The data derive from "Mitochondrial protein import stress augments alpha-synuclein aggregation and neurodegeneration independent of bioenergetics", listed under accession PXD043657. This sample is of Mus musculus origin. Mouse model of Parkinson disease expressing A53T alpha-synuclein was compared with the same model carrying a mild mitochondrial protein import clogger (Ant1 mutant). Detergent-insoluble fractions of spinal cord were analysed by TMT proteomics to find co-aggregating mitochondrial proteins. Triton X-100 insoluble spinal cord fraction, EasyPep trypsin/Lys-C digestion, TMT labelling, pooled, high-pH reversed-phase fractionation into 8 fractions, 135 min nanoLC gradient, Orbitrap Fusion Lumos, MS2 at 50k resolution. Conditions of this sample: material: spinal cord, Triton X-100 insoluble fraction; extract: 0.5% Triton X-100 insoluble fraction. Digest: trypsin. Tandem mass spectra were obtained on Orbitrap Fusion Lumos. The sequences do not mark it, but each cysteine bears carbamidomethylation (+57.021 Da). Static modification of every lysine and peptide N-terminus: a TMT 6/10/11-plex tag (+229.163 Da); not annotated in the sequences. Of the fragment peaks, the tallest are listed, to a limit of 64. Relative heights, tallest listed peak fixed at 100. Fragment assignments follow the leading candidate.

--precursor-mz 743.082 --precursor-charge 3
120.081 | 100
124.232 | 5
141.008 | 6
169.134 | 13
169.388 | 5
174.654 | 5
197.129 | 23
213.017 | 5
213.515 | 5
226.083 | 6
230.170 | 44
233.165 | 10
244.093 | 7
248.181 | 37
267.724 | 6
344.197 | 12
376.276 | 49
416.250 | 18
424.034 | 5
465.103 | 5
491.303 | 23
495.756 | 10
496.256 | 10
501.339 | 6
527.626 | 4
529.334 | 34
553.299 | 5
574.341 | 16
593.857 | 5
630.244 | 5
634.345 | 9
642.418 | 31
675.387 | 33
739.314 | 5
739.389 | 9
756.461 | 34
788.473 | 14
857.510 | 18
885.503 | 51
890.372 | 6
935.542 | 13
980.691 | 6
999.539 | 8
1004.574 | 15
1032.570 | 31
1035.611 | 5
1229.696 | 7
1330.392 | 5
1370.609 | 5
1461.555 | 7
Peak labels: immonium F = 120.081; b5+ = 885.503; y1+ = 376.276; cleaved tag = 230.170; b4+ = 756.461; b2+ = 529.334; y4-CH4SO+ = 675.387; b3+ = 642.418; b6+ = 1032.570; y2+ = 491.303; int PV = 197.129; b1+ = 416.250; a5+ = 857.510; y3-CH4SO+ = 574.341; a6+ = 1004.574; y5-CH4SO+ = 788.473; y6-CH4SO+ = 935.542; int PV-CO = 169.134; int FPV = 344.197; y4+ = 739.389; y6+ = 999.539; int NE = 244.093; a2+ = 501.339; int NE-H2O = 226.083
Sequence: WLLNEFPVFITM(ox)DK [near certain]
PTMs: oxidation on M12 | Elemental formula: C101[13C]8H165N19[15N]2O26S | Calculated mass: 2226.2164 Da | Share of listed intensity explained: 76% | Cleavages seen: 10 of 13 | Species: Mus musculus | Measured neutral mass: 2226.224 Da | Stretches of unproven order: P7-V8, F9-I10, T11-M12